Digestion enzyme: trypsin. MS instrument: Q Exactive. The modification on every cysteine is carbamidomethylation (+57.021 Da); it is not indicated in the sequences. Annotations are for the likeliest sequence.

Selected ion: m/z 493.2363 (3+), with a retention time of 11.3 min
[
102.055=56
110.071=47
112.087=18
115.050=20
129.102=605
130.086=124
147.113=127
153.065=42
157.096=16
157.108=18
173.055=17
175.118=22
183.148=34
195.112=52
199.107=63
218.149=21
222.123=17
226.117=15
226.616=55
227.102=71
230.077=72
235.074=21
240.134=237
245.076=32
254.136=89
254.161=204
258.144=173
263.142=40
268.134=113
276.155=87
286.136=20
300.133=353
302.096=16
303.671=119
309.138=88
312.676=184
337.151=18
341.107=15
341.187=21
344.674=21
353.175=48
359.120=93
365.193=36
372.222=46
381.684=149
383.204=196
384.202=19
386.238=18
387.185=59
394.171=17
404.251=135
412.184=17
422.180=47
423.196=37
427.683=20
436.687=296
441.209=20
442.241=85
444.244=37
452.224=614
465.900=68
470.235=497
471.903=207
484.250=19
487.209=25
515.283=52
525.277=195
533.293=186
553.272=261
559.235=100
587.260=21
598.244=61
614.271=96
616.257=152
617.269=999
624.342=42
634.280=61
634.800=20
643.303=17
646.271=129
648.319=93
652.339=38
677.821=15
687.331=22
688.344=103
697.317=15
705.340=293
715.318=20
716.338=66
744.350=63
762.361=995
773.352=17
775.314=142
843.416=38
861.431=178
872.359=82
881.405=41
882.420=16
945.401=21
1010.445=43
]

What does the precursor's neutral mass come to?
1476.687 Da. Working: subtract the proton mass 1.00728 from the m/z, then multiply by 3.

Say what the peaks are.
- 617.269: b5
- 762.361: y7
- 452.224: b4-H2O
- 129.102: y1-H2O
- 470.235: b4
- 300.133: b5-H2O²⁺
- 705.340: y6
- 553.272: b5-CH4SO
- 471.903: parent-CH4SO³⁺
- 254.161: b2
- 383.204: b3
- 533.293: y4
- 861.431: y8
- 258.144: y2-H2O
- 381.684: y7²⁺
- 404.251: y3
- 147.113: y1
- 130.086: y1-NH3
- 688.344: a6
- 648.319: y5
- 359.120: internal GGDE
- 309.138: b5²⁺
- 276.155: y2
- 442.241: a4
- 230.077: internal GGD
- 227.102: internal PE
- 716.338: b6
- 199.107: internal PE-CO
- 744.350: y7-H2O
- 387.185: b7²⁺
- 102.055: immonium E
- 226.616: b4-H2O²⁺
- 515.283: y4-H2O
- 353.175: y6²⁺
- 1010.445: b10-CH4SO
- 881.405: b9-CH4SO
- 843.416: y8-H2O
- 652.339: b6-CH4SO
- 365.193: b3-H2O
- 245.076: internal DE
- 687.331: y6-H2O
- 235.074: internal SM[Oxidation]
- 945.401: b9
- 115.050: internal GG
- 112.087: immonium R-NH3
- 386.238: y3-H2O
- 173.055: internal GD
- 157.096: internal VG
- 302.096: internal GDE

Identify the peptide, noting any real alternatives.
RPESM[Oxidation]VGGDEKEK
Posterior probability: 99%

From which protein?
SEPT2 (MEDL_3135, A0A8S3PX86), residues 555 to 567.

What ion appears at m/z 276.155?
The m/z 276.155 peak is y2, meaning the last 2 residues (EK), charge 1+.